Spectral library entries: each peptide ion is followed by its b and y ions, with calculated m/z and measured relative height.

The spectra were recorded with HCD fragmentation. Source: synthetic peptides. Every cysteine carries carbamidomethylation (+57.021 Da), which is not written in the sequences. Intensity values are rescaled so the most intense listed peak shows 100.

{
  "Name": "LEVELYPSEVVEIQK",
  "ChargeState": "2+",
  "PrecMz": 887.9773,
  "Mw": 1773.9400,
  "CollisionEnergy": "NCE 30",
  "ions": {"147.113": [1, "y1"], "243.134": [45, "b2"], "275.171": [4, "y2"], "342.202": [29, "b3"], "388.255": [5, "y3"], "471.245": [24, "b4"], "514.785": [5, "y9++"], "517.298": [11, "y4"], "584.329": [10, "b5"], "596.316": [3, "y10++"], "616.366": [7, "y5"], "715.435": [4, "y6"], "747.392": [5, "b6"], "844.477": [2, "y7"], "931.509": [4, "y8"], "1028.562": [100, "y9"], "1191.626": [36, "y10"], "1304.710": [9, "y11"], "1433.752": [6, "y12"], "1532.821": [2, "y13"]}
}

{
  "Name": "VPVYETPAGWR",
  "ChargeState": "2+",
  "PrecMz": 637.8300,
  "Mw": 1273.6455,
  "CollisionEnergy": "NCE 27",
  "ions": {"175.119": [2, "y1"], "197.128": [45, "b2"], "296.197": [15, "b3"], "361.198": [2, "y2"], "418.220": [2, "y3"], "459.260": [6, "b4"], "490.235": [2, "y8++"], "539.769": [1, "y9++"], "586.310": [28, "y5"], "588.303": [100, "b5"], "687.357": [24, "y6"], "689.350": [3, "b6"], "816.400": [29, "y7"], "979.463": [67, "y8"], "1078.532": [30, "y9"], "1175.584": [6, "y10"]}
}

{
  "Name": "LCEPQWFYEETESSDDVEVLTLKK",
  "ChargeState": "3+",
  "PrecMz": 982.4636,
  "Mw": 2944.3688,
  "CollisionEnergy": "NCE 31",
  "ions": {"147.113": [22, "y1"], "274.122": [100, "b2"], "275.208": [28, "y2"], "388.292": [16, "y3"], "403.165": [50, "b3"], "489.340": [45, "y4"], "602.424": [39, "y5"], "628.276": [15, "b5"], "667.364": [8, "y12++"], "701.492": [25, "y6"], "782.409": [13, "y14++"], "814.355": [21, "b6"], "830.535": [29, "y7"], "929.603": [20, "y8"], "961.424": [34, "b7"], "1044.630": [13, "y9"], "1159.657": [14, "y10"], "1246.689": [24, "y11"], "1272.113": [18, "y21++"], "1333.721": [45, "y12"], "1462.764": [19, "y13"], "1563.811": [20, "y14"], "1692.854": [11, "y15"]}
}

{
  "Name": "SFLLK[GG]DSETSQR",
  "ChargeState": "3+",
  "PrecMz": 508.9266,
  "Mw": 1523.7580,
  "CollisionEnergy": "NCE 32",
  "ions": {"175.119": [14, "y1"], "235.108": [68, "b2"], "303.178": [9, "y2"], "348.192": [22, "b3"], "390.210": [30, "y3"], "453.240": [1, "b7++"], "461.276": [3, "b4"], "491.257": [61, "y4"], "532.752": [55, "y8++"], "589.294": [47, "y9++"], "620.300": [18, "y5"], "645.836": [23, "y10++"], "707.332": [54, "y6"], "822.359": [100, "y7"], "1064.497": [33, "y8"], "1177.581": [4, "y9"]}
}

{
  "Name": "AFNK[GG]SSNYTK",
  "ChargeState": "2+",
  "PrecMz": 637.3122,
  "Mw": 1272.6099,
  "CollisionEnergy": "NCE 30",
  "ions": {"147.113": [22, "y1"], "219.113": [31, "b2"], "248.160": [29, "y2"], "411.224": [9, "y3"], "471.238": [13, "y7++"], "525.267": [12, "y4"], "528.259": [52, "y8++"], "575.294": [10, "b4"], "601.794": [24, "y9++"], "612.299": [23, "y5"], "699.331": [100, "y6"], "941.469": [31, "y7"], "1026.464": [9, "b8"], "1055.512": [46, "y8"]}
}

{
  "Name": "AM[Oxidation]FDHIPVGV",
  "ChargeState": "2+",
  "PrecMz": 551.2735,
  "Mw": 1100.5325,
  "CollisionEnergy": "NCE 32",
  "ions": {"118.086": [27, "y1"], "175.108": [66, "y2"], "219.080": [9, "b2"], "274.176": [6, "y3"], "366.163": [14, "b6++"], "371.229": [31, "y4"], "414.689": [19, "b7++"], "464.223": [3, "b8++"], "618.234": [46, "b5"], "731.318": [100, "b6"], "828.371": [9, "b7"], "883.467": [6, "y8"], "927.439": [30, "b8"], "984.461": [13, "b9"]}
}

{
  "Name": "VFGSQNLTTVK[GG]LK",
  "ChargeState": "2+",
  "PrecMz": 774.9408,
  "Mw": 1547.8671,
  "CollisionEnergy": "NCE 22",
  "ions": {"147.113": [17, "y1"], "247.144": [24, "b2"], "260.197": [26, "y2"], "304.166": [14, "b3"], "391.198": [9, "b4"], "502.335": [53, "y3"], "519.256": [16, "b5"], "579.846": [6, "y9++"], "601.403": [16, "y4"], "623.362": [20, "y10++"], "633.299": [13, "b6"], "651.872": [95, "y11++"], "702.451": [33, "y5"], "725.407": [69, "y12++"], "746.383": [37, "b7"], "803.499": [100, "y6"], "847.431": [10, "b8"], "916.583": [40, "y7"], "1030.625": [56, "y8"], "1047.547": [18, "b10"], "1158.684": [20, "y9"], "1245.716": [8, "y10"], "1289.685": [16, "b11"], "1302.738": [47, "y11"], "1402.769": [7, "b12"]}
}